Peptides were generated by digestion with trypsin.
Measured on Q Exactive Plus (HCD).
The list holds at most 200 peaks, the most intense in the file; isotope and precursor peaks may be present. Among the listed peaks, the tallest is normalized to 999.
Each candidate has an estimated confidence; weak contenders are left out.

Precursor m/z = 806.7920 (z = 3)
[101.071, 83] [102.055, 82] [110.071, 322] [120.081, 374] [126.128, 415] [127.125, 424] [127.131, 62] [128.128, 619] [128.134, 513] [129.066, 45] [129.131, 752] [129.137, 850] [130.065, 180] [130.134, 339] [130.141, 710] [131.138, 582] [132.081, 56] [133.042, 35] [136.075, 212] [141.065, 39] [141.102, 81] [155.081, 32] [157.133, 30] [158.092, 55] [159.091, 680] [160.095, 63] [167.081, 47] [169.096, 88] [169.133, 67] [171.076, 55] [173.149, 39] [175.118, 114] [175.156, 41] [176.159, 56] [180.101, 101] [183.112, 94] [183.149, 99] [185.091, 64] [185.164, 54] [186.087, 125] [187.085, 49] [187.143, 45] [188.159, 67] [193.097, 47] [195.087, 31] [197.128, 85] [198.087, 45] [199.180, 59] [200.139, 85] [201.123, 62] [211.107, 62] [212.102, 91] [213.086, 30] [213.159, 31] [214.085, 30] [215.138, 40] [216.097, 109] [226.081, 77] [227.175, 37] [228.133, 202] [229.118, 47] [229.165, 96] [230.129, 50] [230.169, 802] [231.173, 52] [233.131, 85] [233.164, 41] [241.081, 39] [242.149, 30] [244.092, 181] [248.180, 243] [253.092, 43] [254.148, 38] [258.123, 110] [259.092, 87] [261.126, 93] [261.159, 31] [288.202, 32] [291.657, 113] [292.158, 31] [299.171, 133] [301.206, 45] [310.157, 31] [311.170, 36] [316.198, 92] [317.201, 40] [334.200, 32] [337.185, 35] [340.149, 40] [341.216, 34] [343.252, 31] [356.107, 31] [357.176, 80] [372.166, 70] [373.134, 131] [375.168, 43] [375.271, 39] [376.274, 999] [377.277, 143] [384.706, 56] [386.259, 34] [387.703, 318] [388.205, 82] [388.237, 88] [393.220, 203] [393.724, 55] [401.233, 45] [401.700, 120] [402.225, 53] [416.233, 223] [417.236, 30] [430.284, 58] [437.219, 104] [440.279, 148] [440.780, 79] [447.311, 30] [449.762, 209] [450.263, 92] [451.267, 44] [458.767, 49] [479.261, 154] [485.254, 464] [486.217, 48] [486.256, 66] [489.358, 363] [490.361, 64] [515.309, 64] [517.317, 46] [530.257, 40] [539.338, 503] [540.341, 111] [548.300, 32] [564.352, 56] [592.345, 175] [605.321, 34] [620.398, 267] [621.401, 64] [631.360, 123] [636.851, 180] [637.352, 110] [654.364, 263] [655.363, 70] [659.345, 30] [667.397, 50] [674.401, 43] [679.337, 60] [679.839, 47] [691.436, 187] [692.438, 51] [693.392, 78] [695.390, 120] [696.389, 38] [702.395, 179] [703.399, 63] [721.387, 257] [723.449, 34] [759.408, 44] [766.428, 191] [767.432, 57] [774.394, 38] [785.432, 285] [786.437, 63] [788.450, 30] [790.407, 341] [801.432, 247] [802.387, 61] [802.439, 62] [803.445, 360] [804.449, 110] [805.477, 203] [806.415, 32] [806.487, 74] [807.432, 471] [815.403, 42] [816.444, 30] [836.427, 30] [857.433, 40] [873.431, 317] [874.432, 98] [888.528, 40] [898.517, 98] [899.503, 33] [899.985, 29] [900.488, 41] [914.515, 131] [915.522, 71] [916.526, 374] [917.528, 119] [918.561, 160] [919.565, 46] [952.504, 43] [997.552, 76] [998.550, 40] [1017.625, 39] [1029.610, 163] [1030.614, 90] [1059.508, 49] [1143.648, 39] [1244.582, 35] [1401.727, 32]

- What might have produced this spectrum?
  #1 (tmt)-SLSNATIINEEVLNAMLK(tmt) | high, 99%

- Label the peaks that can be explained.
  102.055 (imm E) | 126.128 (reporter ion) | 127.125 (reporter ion) | 127.131 (reporter ion) | 128.128 (reporter ion) | 128.134 (reporter ion) | 129.131 (reporter ion) | 129.137 (reporter ion) | 130.134 (reporter ion) | 130.141 (reporter ion) | 131.138 (reporter ion) | 230.169 (whole tag) | 231.173 (whole tag isotope) | 299.171 (int LNA) | 341.216 (int IIN) | 357.176 (int INE) | 373.134 (int NEE) | 376.274 (y1) | 377.277 (y1 isotope) | 430.284 (b2) | 486.217 (int INEE) | 489.358 (y2) | 490.361 (y2 isotope) | 517.317 (b3) | 620.398 (y3) | 621.401 (y3 isotope) | 631.360 (b4) | 674.401 (a5) | 691.436 (y4) | 692.438 (y4 isotope) | 702.395 (b5) | 703.399 (b5 isotope) | 785.432 (b6-H2O) | 786.437 (b6-H2O isotope) | 788.450 (y5-NH3) | 803.445 (b6) | 804.449 (b6 isotope) | 888.528 (a7) | 898.517 (b7-H2O) | 899.503 (b7-NH3) | 916.526 (b7) | 917.528 (b7 isotope) | 918.561 (y6) | 919.565 (y6 isotope) | 1017.625 (y7) | 1029.610 (b8) | 1030.614 (b8 isotope) | 1143.648 (b9) | 1401.727 (b11)

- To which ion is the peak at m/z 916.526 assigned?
  The peak at m/z 916.526 is the ion b7, which here means the first 7 residues (SLSNATI), charge 1+.

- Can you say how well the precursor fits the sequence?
  The m/z calculates to 806.7941, so the error is -2.6 ppm.